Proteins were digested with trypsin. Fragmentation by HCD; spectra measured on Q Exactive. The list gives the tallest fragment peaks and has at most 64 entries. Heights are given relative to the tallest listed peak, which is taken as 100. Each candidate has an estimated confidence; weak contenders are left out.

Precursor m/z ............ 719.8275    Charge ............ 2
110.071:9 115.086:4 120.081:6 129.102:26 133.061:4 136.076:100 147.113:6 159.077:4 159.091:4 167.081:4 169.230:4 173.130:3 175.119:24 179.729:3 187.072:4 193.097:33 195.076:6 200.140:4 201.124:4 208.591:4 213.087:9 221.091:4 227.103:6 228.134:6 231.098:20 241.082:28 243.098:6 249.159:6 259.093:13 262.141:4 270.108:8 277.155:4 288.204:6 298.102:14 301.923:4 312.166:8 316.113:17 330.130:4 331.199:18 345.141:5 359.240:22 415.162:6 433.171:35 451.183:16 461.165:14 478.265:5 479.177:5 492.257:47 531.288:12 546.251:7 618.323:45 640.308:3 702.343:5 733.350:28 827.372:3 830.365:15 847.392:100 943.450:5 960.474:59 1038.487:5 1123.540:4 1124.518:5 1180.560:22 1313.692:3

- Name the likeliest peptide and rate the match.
  1) EEGYINDSGDAIR (very high, 99%)

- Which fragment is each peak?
  136.076 immonium Y
159.077 internal EG-CO
175.119 y1
187.072 internal EG
193.097 internal GY-CO
200.140 internal IN-CO
221.091 internal GY
228.134 internal IN
231.098 a2
241.082 b2-H2O
249.159 internal YI-CO
259.093 b2
277.155 internal YI
288.204 y2
298.102 b3-H2O
316.113 b3
359.240 y3
451.183 a4
461.165 b4-H2O
479.177 b4
531.288 y5
618.323 y6
733.350 y7
830.365 y8-NH3
847.392 y8
943.450 y9-NH3
960.474 y9
1123.540 y10
1180.560 y11

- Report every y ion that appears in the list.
  y1, y2, y3, y5, y6, y7, y8, y9, y10 and y11.